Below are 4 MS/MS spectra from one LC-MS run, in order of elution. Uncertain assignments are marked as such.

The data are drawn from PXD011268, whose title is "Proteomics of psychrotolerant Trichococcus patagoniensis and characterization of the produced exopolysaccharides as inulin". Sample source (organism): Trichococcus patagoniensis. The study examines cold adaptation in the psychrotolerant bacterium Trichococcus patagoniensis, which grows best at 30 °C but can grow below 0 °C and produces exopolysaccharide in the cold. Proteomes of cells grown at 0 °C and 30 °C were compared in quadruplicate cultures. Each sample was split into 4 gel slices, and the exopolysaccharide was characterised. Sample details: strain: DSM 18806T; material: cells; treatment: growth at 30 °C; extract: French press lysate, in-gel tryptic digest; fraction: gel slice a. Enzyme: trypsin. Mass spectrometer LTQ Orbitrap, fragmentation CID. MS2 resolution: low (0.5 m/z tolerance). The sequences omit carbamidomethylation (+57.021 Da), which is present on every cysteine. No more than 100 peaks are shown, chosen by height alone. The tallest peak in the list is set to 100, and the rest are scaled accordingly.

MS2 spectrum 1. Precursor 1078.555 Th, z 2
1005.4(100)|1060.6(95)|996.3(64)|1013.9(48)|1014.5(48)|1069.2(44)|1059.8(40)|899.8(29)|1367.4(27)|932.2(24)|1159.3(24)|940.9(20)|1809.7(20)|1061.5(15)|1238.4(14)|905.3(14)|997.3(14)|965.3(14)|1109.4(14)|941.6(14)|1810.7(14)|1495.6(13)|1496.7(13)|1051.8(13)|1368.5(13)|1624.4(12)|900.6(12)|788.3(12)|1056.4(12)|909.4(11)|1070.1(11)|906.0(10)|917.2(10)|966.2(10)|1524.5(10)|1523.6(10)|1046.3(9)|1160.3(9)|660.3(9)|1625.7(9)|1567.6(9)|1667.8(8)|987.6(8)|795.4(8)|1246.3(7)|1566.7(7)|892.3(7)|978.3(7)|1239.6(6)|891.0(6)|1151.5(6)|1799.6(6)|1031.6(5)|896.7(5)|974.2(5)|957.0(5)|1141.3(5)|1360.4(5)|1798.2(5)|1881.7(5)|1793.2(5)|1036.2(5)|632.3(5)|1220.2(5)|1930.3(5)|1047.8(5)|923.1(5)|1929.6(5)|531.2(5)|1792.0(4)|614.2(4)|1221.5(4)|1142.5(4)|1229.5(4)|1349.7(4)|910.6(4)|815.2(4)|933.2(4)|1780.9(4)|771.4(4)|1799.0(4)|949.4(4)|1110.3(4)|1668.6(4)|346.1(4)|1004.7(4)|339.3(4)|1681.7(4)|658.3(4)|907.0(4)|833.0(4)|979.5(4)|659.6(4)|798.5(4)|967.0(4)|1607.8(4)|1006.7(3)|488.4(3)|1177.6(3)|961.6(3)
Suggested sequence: KPMMTAKEEISNYTGKAQK isolated at M+1
Certainty: almost certain
Ions assigned: y3 = 346.1, y5 = 531.2, y7 = 795.4, y8 = 909.4, y9 = 996.3, y10 = 1109.4, y11 = 1238.4, y12 = 1367.4, y13 = 1495.6, y14 = 1566.7, y15 = 1667.8, y16^2+ = 899.8, y17^2+ = 965.3, y18^2+ = 1013.9, b6 = 660.3, b7 = 788.3, b8 = 917.2, b9 = 1046.3, b10 = 1159.3, b11 = 1246.3, b12 = 1360.4, b13 = 1523.6, b14 = 1624.4, b15 = 1681.7, b16 = 1809.7, b16^2+ = 905.3, b17^2+ = 940.9, y6-H2O = 614.2, y8-NH3 = 892.3, y9-H2O = 978.3, y11-NH3 = 1221.5, b7-NH3 = 771.4, b10-H2O = 1141.3, b11-NH3 = 1229.5, b18^2+ or y18-H2O^2+ = 1005.4, precursor-H2O^2+ = 1069.2, y9-H2O isotope = 979.5, y9 isotope = 997.3, y10 isotope = 1110.3, b10 isotope = 1160.3, y12 isotope = 1368.5, y13 isotope = 1496.7, b13 isotope = 1524.5, b16 isotope = 1810.7

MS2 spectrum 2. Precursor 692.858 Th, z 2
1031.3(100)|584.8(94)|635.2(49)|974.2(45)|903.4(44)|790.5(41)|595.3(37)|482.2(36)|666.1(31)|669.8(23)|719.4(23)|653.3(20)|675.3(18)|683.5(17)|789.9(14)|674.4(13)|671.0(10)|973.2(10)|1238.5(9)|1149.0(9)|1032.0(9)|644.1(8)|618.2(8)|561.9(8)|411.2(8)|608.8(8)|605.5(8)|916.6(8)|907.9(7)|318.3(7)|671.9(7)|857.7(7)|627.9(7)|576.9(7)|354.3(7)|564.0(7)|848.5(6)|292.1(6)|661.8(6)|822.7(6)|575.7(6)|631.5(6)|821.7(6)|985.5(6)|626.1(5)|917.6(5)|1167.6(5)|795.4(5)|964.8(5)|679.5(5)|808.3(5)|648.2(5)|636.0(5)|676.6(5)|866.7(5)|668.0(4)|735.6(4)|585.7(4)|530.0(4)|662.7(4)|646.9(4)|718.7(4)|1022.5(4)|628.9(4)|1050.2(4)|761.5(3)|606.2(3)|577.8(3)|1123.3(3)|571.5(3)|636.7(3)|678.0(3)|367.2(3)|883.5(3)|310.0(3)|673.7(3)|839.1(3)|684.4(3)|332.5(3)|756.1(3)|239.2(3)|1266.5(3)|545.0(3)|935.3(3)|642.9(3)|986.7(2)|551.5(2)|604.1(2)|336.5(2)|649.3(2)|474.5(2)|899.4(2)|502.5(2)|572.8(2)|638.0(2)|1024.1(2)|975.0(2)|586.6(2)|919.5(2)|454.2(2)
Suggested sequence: DTHGALASLSS(fo)VAK
Certainty: about even
Next best: DTHGALASLS(fo)SVAK [less likely]
The doubt is over which residue is modified.
Ions assigned for the leading candidate: y7 = 719.4, y8 = 790.5, y9 = 903.4, y10 = 974.2, y11 = 1031.3, y12^2+ = 584.8, y13^2+ = 635.2, b4 = 411.2, b5 = 482.2, b6 = 595.3, b7 = 666.1, b12 = 1167.6, b13 = 1238.5, b9-H2O = 848.5, a5 = 454.2, precursor-H2O^2+ = 683.5

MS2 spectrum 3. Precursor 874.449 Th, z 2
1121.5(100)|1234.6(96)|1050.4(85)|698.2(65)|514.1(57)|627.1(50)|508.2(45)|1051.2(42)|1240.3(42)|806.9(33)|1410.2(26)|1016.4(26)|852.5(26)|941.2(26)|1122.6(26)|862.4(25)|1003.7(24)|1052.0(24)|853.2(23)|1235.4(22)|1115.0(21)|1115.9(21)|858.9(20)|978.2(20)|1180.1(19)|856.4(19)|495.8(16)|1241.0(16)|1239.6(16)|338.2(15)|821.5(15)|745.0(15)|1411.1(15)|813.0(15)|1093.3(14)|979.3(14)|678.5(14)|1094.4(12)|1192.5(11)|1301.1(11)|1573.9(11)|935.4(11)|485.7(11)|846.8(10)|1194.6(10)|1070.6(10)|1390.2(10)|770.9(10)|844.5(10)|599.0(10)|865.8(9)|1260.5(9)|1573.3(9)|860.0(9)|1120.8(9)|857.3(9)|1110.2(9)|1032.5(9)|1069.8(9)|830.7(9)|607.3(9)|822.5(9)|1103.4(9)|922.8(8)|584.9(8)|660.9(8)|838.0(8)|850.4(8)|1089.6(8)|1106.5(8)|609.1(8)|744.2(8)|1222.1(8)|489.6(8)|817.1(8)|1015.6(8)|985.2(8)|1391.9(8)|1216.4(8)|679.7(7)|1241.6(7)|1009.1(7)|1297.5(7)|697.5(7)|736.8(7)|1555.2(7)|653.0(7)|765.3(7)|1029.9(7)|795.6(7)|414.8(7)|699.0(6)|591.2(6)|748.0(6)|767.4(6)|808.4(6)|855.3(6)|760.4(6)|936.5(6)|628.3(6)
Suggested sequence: DLEGVIAN(deam)GAEAVGLYR
Certainty: highly likely
Ions assigned: y2 = 338.2, y4 = 508.2, y5 = 607.3, y6 = 678.5, y9 = 935.4, y10 = 1050.4, y11 = 1121.5, y12 = 1234.6, y15^2+ = 760.4, b5 = 514.1, b6 = 627.1, b7 = 698.2, b10 = 941.2, b13 = 1240.3, b14 = 1297.5, y11-H2O = 1103.4, y12-H2O = 1216.4, b6-H2O = 609.1, b6 isotope = 628.3, b7 isotope = 699.0, y9 isotope = 936.5, y10 isotope = 1051.2, y11 isotope = 1122.6, y12 isotope = 1235.4

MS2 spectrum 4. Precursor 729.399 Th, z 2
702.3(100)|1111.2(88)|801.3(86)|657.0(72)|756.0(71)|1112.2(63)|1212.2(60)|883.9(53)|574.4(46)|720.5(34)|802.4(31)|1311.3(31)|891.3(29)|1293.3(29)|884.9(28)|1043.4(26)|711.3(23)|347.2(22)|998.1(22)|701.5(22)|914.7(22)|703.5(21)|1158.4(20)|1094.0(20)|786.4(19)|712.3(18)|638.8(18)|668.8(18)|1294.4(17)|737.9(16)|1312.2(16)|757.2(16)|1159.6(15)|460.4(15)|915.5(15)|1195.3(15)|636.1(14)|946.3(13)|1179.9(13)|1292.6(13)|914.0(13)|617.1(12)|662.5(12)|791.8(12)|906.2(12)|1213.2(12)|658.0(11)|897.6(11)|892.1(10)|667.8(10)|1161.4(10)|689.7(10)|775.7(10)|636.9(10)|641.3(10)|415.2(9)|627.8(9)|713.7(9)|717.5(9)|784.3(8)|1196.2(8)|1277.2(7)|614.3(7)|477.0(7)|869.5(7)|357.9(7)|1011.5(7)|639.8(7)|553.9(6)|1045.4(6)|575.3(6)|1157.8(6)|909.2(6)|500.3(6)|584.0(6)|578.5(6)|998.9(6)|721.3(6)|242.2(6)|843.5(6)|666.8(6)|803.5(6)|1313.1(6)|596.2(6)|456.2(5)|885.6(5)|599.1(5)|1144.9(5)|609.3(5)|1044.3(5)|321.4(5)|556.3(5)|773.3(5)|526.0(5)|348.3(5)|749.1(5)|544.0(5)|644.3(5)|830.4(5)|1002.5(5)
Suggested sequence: DALN(deam)ELVQNLTVK
Certainty: highly likely
Ions assigned: y3 = 347.2, y5 = 574.4, y6 = 702.3, y7 = 801.3, y9 = 1043.4, y10 = 1158.4, b4 = 415.2, b5 = 544.0, b6 = 657.0, b7 = 756.0, b10 = 1111.2, b11 = 1212.2, b12 = 1311.3, y7-NH3 = 784.3, b5-H2O = 526.0, precursor-H2O^2+ = 720.5, y5 isotope = 575.3, b6 isotope = 658.0, y6 isotope = 703.5, b7 isotope = 757.2, y7 isotope = 802.4, y9 isotope = 1044.3, b10 isotope = 1112.2, y10 isotope = 1159.6, b11 isotope = 1213.2, b12 isotope = 1312.2